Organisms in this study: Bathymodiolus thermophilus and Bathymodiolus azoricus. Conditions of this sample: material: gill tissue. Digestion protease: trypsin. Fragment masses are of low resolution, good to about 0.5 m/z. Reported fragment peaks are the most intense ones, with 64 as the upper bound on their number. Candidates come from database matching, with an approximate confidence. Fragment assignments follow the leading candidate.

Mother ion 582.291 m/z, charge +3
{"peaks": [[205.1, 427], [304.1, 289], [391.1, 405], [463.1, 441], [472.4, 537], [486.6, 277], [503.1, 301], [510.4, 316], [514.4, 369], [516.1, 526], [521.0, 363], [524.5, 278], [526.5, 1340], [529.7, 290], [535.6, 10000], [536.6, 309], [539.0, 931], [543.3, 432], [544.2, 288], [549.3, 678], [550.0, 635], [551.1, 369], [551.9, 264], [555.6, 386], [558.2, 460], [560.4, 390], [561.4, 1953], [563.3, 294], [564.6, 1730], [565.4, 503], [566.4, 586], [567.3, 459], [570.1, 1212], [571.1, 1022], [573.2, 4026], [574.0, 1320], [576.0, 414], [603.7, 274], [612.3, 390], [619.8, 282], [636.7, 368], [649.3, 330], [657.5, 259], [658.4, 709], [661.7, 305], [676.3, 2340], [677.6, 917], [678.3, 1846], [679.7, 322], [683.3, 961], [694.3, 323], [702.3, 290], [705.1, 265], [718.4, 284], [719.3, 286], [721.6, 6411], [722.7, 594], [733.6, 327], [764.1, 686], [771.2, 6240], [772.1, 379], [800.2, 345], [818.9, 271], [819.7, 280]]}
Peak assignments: y9(2+) (535.6) | y13(2+) (721.6) | y14(2+) (771.2) | b2 (205.1) | b3 (304.1) | b4 (391.1) | b6 (561.4) | b7 (676.3) | y9-18(2+) (526.5) | y12(2+) or b13-18(2+) (677.6)
Peptide candidates:
* GM(+15.99)VSGLDPHSVYLEPK [98%]
Modified residues: oxidation on M2; Elemental formula: C77H121N19O25S; Calculated monoisotopic mass: 1743.8502 Da; Bonds covered: 5 of 15; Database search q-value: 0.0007; Precursor neutral mass: 1743.851 Da; Order not fixed by the main ion series: G1-M2, G5-L6, P8-K16